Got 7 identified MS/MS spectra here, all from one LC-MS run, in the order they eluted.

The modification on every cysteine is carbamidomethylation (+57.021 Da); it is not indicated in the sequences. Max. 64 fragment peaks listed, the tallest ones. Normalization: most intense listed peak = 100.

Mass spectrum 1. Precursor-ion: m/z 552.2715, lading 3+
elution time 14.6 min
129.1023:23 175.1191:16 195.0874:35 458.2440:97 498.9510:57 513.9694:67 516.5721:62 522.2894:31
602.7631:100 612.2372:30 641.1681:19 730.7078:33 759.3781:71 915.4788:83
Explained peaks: 175.1191 is y(1) +R; 915.4788 is y(6); 458.2440 is y(6)++; 522.2894 is y(7)++ +K; 759.3781 is y(12)++; 195.0874 is b(2) +HG; 612.2372 is b(6)
Leading candidate: HGSSQDKPHK[GG]TYR [probable, 90%]
Calculated mass: 1653.7972 Da
Organism: Mus musculus
Measured neutral mass: 1653.793 Da

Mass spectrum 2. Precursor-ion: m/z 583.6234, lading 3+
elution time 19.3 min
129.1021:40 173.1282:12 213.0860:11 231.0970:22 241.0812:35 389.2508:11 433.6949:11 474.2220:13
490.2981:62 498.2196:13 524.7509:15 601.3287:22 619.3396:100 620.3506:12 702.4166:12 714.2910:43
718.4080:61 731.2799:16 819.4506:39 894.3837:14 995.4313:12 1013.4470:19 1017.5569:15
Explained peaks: 389.2508 is y(2) +K[GG]K; 490.2981 is y(3) +T; 619.3396 is y(4) +E; 718.4080 is y(5) +V; 819.4506 is y(6) +T; 1017.5569 is y(8) +PT; 129.1021 is y(1)-H2O; 601.3287 is y(4)-H2O; 241.0812 is b(2)-H2O; 714.2910 is b(6)-H2O; 1013.4470 is b(9)-H2O; 231.0970 is a(2); 474.2220 is internal ESEK
Leading candidate: EESEKEPTTVETK[GG]K [probable, 90%]
Calculated mass: 1747.8476 Da
Organism: Mus musculus
Measured neutral mass: 1747.848 Da

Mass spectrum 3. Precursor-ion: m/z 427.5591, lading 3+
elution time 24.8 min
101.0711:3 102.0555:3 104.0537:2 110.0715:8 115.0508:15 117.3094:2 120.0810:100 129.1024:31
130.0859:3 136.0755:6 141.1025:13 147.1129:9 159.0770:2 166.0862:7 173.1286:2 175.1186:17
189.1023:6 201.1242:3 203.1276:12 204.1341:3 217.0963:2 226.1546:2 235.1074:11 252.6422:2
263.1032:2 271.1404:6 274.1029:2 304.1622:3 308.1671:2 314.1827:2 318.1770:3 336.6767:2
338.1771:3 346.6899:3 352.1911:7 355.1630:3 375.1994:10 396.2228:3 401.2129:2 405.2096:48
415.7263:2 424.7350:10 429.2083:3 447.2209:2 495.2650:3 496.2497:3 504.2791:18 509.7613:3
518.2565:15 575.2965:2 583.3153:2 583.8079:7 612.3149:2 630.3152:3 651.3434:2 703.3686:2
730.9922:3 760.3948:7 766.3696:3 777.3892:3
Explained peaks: 175.1186 is y(1) +R; 304.1622 is y(2) +E; 405.2096 is y(3) +T; 504.2791 is y(4) +V; 252.6422 is y(4)++; 651.3434 is y(5) +F; 766.3696 is y(6) +D; 630.3152 is b(5); 777.3892 is b(6) +F; 496.2497 is y(7)-NH3++; 612.3149 is b(5)-H2O; 173.1286 is internal VT-CO; 201.1242 is internal VT; 235.1074 is internal DF-CO; 263.1032 is internal DF; 102.0555 is E immonium; 120.0810 is F immonium
Leading candidate: KSGK[GG]DFVTER [probable, 85%]; K[GG]SGKDFVTER [outside chance, 10%]
The fragments leave the site open.
Calculated mass: 1279.6521 Da
Organism: Mus musculus
Measured neutral mass: 1279.655 Da

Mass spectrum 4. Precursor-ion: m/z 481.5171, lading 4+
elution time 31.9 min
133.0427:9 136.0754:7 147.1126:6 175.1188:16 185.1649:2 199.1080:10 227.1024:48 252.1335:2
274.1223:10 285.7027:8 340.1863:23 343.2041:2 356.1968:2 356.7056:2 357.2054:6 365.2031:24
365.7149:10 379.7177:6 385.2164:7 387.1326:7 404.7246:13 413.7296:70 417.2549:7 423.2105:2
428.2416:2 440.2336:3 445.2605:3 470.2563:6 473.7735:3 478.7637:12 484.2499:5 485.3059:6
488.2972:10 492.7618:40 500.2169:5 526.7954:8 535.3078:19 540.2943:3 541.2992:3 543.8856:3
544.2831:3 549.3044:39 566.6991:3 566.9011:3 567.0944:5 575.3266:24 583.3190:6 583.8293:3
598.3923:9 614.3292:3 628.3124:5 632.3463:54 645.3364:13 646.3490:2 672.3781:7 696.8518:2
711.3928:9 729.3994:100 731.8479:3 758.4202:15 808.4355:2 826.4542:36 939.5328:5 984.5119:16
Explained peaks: 175.1188 is y(1) +R; 417.2549 is y(2) +K[GG]; 488.2972 is y(3) +A; 575.3266 is y(4) +S; 632.3463 is y(5) +G; 729.3994 is y(6) +P; 365.2031 is y(6)++; 826.4542 is y(7) +P; 413.7296 is y(7)++; 939.5328 is y(8) +L; 583.3190 is y(10)++ +PE; 485.3059 is b(4); 598.3923 is b(5) +L; 758.4202 is b(6) +C; 379.7177 is b(6)++; 428.2416 is b(7)++ +P; 984.5119 is b(8) +E; 492.7618 is b(8)++; 549.3044 is b(9)++ +L; 646.3490 is b(11)++ +PP; 614.3292 is y(5)-H2O; 711.3928 is y(6)-H2O; 356.1968 is y(6)-H2O++; 808.4355 is y(7)-H2O; 404.7246 is y(7)-H2O++; 484.2499 is b(8)-NH3++; 540.2943 is b(9)-H2O++; 199.1080 is internal PE-CO; 227.1024 is internal PE; 252.1335 is internal PPG; 274.1223 is internal LC; 340.1863 is internal PEL; 387.1326 is internal CPE; 500.2169 is internal LCPE; 133.0427 is C(cam) immonium
Leading candidate: KKEVLCPELPPGSAK[GG]R [secure, 99%]
Calculated mass: 1922.0408 Da
Measured neutral mass: 1922.039 Da

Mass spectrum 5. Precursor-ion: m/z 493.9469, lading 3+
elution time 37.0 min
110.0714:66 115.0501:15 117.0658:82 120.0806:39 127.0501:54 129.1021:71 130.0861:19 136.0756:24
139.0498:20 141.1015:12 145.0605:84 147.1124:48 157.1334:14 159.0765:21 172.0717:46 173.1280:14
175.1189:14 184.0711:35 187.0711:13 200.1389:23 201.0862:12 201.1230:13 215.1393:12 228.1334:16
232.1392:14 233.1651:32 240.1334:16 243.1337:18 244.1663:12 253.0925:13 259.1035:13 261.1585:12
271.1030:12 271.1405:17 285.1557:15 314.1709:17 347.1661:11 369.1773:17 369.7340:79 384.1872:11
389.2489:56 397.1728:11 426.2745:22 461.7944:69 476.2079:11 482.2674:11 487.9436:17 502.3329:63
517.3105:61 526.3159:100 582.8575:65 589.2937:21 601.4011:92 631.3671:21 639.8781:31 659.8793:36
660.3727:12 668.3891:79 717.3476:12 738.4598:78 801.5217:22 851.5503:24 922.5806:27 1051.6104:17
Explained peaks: 147.1124 is y(1) +K; 389.2489 is y(2) +K[GG]; 502.3329 is y(3) +I; 601.4011 is y(4) +V; 738.4598 is y(5) +H; 369.7340 is y(5)++; 851.5503 is y(6) +I; 426.2745 is y(6)++; 922.5806 is y(7) +A; 461.7944 is y(7)++; 526.3159 is y(8)++ +E; 582.8575 is y(9)++ +L; 639.8781 is y(10)++ +N; 668.3891 is y(11)++ +G; 145.0605 is b(2) +GS; 129.1021 is y(1)-H2O; 130.0861 is y(1)-NH3; 517.3105 is y(8)-H2O++; 631.3671 is y(10)-NH3++; 659.8793 is y(11)-NH3++; 127.0501 is b(2)-H2O; 184.0711 is b(3)-H2O; 117.0658 is a(2); 487.9436 is parent-H2O+++; 172.0717 is internal GN; 200.1389 is internal NL-CO; 201.0862 is internal EA; 215.1393 is internal LE-CO; 228.1334 is internal NL; 243.1337 is internal LE; 259.1035 is internal SGN; 285.1557 is internal GNL; 314.1709 is internal LEA; 110.0714 is H immonium
Leading candidate: GSGNLEAIHVIK[GG]K [secure, 99%]
Calculated mass: 1478.8205 Da
Organism: Mus musculus
Measured neutral mass: 1478.819 Da

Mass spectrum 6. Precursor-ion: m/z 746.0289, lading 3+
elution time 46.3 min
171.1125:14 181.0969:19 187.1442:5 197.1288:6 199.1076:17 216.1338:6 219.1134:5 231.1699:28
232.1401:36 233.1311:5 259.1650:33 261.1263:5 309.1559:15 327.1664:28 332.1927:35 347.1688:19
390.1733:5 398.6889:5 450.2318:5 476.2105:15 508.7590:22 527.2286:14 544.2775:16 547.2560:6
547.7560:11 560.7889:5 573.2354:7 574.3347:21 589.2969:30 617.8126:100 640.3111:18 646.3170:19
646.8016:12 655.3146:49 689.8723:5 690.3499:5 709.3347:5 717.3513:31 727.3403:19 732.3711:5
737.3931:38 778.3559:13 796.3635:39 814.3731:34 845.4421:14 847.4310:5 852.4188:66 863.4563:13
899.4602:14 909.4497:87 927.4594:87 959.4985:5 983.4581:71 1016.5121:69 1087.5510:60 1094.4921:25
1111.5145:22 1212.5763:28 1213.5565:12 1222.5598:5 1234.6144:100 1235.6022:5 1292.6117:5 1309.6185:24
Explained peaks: 332.1927 is y(3) +GQK; 574.3347 is y(4) +K[GG]; 737.3931 is y(5) +Y; 852.4188 is y(6) +D; 983.4581 is y(7) +M; 1111.5145 is y(8) +Q; 1212.5763 is y(9) +T; 1309.6185 is y(10) +P; 655.3146 is y(10)++; 261.1263 is b(2) +M[Oxidation]L; 390.1733 is b(3) +E; 527.2286 is b(4) +H; 640.3111 is b(5) +L; 727.3403 is b(6) +S; 814.3731 is b(7) +S; 927.4594 is b(8) +L; 1094.4921 is y(8)-NH3; 547.2560 is y(8)-H2O++; 547.7560 is y(8)-NH3++; 646.3170 is y(10)-H2O++; 646.8016 is y(10)-NH3++; 197.1288 is b(2)-CH4SO; 709.3347 is b(6)-H2O; 796.3635 is b(7)-H2O; 398.6889 is b(7)-H2O++; 863.4563 is b(8)-CH4SO; 909.4497 is b(8)-H2O; 1235.6022 is b(11)-H2O; 233.1311 is a(2); 899.4602 is a(8); 171.1125 is internal PT-CO; 181.0969 is internal PT-H2O; 199.1076 is internal PT; 309.1559 is internal PTQ-H2O; 327.1664 is internal PTQ; 573.2354 is internal PTQMD
Leading candidate: M[Oxidation]LEHLSSLPTQMDYK[GG]GQK [secure, 99%]
Calculated mass: 2235.0664 Da
Organism: Mus musculus
Measured neutral mass: 2235.065 Da

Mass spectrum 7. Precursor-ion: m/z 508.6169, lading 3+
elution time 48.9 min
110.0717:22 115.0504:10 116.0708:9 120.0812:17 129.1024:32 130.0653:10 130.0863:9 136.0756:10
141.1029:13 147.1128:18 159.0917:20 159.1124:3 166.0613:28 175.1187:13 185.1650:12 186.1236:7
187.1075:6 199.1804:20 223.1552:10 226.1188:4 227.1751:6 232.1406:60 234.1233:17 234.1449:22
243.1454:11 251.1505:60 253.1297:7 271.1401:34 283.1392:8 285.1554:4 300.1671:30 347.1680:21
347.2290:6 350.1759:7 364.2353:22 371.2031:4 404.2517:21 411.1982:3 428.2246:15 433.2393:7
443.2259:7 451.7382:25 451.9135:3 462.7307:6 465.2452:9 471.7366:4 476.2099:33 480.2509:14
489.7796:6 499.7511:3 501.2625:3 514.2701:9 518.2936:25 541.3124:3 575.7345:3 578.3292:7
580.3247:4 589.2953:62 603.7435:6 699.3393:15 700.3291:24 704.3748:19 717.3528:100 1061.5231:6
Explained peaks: 147.1128 is y(1) +K; 234.1449 is y(2) +S; 347.2290 is y(3) +L; 404.2517 is y(4) +G; 518.2936 is y(5) +N; 704.3748 is y(6) +W; 251.1505 is b(2) +IH; 364.2353 is b(3) +L; 578.3292 is b(5) +VD; 129.1024 is y(1)-H2O; 130.0863 is y(1)-NH3; 501.2625 is y(5)-NH3; 465.2452 is y(7)-NH3++; 223.1552 is a(2); 285.1554 is internal NGL; 110.0717 is H immonium; 159.0917 is W immonium
Leading candidate: IHLVDK[GG]WNGLSK [secure, 99%]
Calculated mass: 1522.8256 Da
Organism: Mus musculus
Measured neutral mass: 1522.829 Da

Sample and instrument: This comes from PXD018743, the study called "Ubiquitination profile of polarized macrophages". Organism(s): Mus musculus. The study profiles protein ubiquitination in mouse macrophages polarized by different stimuli. Macrophages treated with PBS (control), LPS (pro-inflammatory) or IL-4 (alternative stimulation) were subjected to ubiquitin-remnant (K-ε-GG) peptide enrichment and label-free LC-MS/MS, one run per condition. Sample details: material: macrophages; treatment: vehicle (PBS); extract: K-ε-GG ubiquitin remnant peptide enrichment. Digestion protease: trypsin. These are HCD spectra acquired on Q Exactive.